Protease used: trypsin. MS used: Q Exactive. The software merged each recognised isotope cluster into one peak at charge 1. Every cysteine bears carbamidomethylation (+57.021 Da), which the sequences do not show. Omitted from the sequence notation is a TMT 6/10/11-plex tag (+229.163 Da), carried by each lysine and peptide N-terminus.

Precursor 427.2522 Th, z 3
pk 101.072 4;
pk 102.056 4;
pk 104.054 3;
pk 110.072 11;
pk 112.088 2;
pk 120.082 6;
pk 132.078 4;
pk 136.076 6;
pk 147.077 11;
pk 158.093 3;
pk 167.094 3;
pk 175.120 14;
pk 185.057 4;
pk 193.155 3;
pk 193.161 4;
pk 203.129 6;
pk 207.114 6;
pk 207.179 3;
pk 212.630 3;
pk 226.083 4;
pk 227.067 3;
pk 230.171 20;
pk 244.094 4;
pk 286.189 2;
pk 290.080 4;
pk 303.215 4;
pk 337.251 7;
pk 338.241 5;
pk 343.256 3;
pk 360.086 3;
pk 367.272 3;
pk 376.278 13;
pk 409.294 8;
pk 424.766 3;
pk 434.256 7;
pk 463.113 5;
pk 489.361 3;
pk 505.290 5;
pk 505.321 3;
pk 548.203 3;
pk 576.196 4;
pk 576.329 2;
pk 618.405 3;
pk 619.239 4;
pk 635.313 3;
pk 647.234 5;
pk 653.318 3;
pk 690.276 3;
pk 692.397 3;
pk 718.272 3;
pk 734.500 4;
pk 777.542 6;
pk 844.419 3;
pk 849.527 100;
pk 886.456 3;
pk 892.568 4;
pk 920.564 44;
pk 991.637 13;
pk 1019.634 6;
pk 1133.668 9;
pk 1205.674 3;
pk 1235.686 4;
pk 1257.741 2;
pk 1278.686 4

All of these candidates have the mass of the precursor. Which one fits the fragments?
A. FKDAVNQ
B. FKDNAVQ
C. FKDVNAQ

Option A.

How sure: 0.90
Identified fragments: 101.072 [immonium Q]; 120.082 [immonium F]; 147.077 [y1]; 230.171 [whole tag]; 244.094 [y2-NH3]; 734.500 [b2]; 849.527 [b3]; 892.568 [a4]; 920.564 [b4]; 991.637 [a5]; 1019.634 [b5]; 1133.668 [b6]